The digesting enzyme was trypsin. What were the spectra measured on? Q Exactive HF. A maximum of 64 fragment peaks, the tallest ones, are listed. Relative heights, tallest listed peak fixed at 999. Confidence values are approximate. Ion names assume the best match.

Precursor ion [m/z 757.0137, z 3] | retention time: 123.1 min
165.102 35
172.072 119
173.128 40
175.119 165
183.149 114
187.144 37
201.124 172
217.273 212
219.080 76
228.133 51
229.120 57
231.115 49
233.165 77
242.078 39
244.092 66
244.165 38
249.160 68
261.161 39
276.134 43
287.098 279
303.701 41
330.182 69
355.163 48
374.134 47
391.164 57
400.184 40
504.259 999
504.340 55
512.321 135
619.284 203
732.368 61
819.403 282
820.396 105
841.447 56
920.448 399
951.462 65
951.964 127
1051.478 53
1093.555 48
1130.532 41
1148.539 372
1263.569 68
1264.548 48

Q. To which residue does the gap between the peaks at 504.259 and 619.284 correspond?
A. Difference 115.025, in line with aspartate (D) (residue mass 115.027).

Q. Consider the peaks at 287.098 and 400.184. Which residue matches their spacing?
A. A residue mass of 113.084, that of leucine or isoleucine (L/I), matches the observed gap of 113.086.

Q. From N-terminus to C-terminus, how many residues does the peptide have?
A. Number of residues: 20.

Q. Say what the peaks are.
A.
- y1 +R, 175.12
- y4 +PTM, 504.26
- y5 +D, 619.28
- y6 +L, 732.37
- y7 +S, 819.40
- y8 +T, 920.45
- y9 +M, 1051.48
- y10 +P, 1148.54
- y11 +D, 1263.57
- b2 +GN, 172.07
- b3 +D, 287.10
- b4 +I, 400.18
- y10-H2O, 1130.53
- int IS-CO, 173.13
- int IS, 201.12
- int SM, 219.08
- int DI, 229.12
- int IF-CO, 233.17
- int QD, 244.09
- int IF, 261.16
- int FQ, 276.13

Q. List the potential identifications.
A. GNDISMIFQDPMTSLDPTMR
Probability correct: 99%